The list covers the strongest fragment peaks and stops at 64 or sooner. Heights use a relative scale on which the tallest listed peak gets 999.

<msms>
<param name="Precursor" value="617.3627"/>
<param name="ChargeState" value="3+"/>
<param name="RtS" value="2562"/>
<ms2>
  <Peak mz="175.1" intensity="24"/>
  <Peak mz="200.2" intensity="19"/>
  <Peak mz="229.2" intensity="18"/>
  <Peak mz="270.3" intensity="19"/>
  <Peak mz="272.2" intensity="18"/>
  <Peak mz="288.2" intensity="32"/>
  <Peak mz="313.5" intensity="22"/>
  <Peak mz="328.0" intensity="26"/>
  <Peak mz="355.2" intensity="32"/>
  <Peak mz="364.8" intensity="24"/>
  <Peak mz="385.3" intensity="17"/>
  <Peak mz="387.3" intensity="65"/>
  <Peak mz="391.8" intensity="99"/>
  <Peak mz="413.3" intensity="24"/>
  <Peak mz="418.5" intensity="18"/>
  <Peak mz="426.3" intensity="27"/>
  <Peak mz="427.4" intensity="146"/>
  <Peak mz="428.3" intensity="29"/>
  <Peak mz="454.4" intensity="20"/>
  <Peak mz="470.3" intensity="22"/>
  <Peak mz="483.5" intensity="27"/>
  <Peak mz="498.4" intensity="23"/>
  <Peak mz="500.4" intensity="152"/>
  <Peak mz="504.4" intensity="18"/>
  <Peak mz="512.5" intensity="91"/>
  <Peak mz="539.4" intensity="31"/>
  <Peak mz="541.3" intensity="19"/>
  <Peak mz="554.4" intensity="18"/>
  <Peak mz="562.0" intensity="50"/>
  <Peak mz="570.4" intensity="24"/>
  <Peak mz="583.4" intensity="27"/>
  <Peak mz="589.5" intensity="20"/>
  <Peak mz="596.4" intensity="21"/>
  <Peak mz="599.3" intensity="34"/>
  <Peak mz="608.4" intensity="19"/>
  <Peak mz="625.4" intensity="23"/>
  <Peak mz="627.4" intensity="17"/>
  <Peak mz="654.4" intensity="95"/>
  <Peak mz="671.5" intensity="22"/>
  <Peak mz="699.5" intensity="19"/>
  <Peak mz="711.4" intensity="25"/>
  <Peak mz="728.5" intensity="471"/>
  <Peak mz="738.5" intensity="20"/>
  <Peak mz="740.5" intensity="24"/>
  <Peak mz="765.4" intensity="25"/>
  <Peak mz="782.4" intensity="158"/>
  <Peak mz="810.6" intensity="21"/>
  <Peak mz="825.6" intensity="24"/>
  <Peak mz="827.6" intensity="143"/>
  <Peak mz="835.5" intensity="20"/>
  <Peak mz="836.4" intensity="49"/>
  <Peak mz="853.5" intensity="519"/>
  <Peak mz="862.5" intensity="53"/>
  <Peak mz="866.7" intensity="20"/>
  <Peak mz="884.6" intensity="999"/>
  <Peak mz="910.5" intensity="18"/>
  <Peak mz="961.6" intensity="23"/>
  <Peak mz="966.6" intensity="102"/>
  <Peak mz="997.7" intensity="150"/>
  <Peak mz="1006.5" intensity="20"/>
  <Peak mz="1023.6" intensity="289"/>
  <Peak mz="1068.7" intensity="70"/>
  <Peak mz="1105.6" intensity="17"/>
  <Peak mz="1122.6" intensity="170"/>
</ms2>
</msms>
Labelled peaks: y1 +R (175.1), y2 +L (288.2), y3 +V (387.3), y4 +L (500.4), y6 +LD (728.5), y6++ (364.8), y7 +V (827.6), y8 +G (884.6), y9 +I (997.7), y10 +A (1068.7), b2 +AK (200.2), b6 (654.4), b7 +Q (782.4), b7++ (391.8), b8 +A (853.5), b8++ (427.4), b9 +I (966.6), b10 +G (1023.6), b10++ (512.5), b11 +V (1122.6), b11++ (562.0), y7-NH3 (810.6), b7-NH3 (765.4), b8-H2O (835.5), b8-NH3 (836.4)
Suggested sequence: AKLDPEQAIGVLDLVLR
Reliability: 0.99
PTMs: none
Formula: C83H144N22O25
Monoisotopic mass: 1849.0673 Da
Precursor mass error: -0.6 ppm
Observed mass: 1849.066 Da
Stretches of unproven order: A1-K2, L3-E6, L12-D13

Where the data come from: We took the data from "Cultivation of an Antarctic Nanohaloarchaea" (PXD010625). Sample details: run type: fraction series; organism: Candidatus Nanohaloarchaeum antarcticus with Halorubrum lacusprofundi (enrichment co-culture); material: cells (whole cell protein extract); extract: SDS-PAGE gel slice, in-gel trypsin digest; fraction: gel slice below 52 kDa. Protein cleavage by trypsin. Instrument: Orbitrap Fusion Lumos. Fragment tolerance: 0.5 m/z.